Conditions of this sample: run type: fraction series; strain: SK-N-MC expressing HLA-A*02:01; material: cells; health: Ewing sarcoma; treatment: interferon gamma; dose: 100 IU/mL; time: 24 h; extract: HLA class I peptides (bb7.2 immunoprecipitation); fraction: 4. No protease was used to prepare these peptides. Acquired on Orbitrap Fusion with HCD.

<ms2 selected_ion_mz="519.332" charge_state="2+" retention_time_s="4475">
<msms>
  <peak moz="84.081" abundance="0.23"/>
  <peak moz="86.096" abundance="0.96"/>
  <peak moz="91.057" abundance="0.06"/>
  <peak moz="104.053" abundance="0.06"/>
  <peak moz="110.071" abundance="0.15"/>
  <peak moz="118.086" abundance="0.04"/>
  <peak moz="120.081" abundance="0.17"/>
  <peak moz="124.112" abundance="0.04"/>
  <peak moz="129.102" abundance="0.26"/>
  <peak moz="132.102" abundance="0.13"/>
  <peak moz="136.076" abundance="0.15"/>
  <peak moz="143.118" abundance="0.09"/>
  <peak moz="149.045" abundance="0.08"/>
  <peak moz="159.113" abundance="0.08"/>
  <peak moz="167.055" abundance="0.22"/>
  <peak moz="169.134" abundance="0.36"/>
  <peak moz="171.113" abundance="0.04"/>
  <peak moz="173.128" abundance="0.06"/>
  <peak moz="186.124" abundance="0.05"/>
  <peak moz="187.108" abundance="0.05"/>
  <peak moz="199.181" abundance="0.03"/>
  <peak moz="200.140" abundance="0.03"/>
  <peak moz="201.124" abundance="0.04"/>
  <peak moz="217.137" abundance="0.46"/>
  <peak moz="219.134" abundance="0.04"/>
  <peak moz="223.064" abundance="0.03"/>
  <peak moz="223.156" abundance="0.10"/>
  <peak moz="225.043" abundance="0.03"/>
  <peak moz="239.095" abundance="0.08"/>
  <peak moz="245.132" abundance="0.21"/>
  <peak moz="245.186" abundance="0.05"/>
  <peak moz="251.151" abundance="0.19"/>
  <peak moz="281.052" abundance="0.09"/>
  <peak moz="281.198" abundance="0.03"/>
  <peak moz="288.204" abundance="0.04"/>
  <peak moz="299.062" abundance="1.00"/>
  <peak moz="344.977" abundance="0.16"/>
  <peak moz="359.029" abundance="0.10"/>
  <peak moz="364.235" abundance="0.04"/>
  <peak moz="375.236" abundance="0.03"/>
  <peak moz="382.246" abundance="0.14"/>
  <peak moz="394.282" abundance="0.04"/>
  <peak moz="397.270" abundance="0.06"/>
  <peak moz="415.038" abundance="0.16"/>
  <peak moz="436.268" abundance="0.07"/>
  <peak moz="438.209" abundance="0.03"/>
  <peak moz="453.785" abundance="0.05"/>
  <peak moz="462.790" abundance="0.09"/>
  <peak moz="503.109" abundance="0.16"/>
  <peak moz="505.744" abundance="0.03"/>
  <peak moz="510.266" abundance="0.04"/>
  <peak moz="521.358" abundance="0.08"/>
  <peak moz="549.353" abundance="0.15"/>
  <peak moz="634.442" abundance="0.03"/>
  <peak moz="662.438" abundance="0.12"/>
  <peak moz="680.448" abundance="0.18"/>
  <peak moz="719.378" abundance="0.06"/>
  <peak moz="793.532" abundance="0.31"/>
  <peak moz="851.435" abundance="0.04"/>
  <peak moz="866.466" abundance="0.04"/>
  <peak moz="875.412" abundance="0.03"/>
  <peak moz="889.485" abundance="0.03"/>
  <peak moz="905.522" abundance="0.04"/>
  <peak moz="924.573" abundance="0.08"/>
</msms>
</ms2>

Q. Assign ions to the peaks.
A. [(132.102, "y1+ +L"), (245.186, "y2+ +L"), (382.246, "y3+ +H"), (680.448, "y6+ +GKI"), (793.532, "y7+ +L"), (397.270, "y7++"), (924.573, "y8+ +M"), (462.790, "y8++"), (245.132, "b2+ +IM"), (453.785, "b8++"), (364.235, "y3-H2O+"), (217.137, "a2+"), (436.268, "int. GKIH"), (84.081, "imm(K-NH3)"), (86.096, "imm(L/I)"), (104.053, "imm(M)"), (110.071, "imm(H)")]

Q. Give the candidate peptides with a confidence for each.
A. IMLGKIHLL (very high)